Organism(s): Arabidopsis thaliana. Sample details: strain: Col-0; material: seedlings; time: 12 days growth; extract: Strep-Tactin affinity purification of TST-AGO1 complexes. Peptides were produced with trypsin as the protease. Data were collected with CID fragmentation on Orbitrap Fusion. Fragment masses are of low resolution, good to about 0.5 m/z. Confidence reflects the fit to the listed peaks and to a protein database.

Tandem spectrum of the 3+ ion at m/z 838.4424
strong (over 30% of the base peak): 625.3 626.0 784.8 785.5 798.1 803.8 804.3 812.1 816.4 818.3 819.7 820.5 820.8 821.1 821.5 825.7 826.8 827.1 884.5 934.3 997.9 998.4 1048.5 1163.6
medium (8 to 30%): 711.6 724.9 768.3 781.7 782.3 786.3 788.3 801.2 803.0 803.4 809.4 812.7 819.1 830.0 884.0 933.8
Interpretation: TSDDTGAVVVFTAPPGFKPPEPKR
Confidence: 0.90
Modifications: none; Monoisotopic mass: 2512.2962 Da; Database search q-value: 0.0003; Precursor neutral mass: 2512.305 Da; Residues whose order the peaks leave open: T1-S2, D3-T5, G6-A7, T12-G16, F17-R24
Fragment assignments: [(711.6, "y13++"), (784.8, "y14++"), (884.0, "y16++"), (933.8, "y17++"), (997.9, "y19++"), (998.4, "y8+"), (1048.5, "y20++ or b21-H2O++"), (1163.6, "y22++")]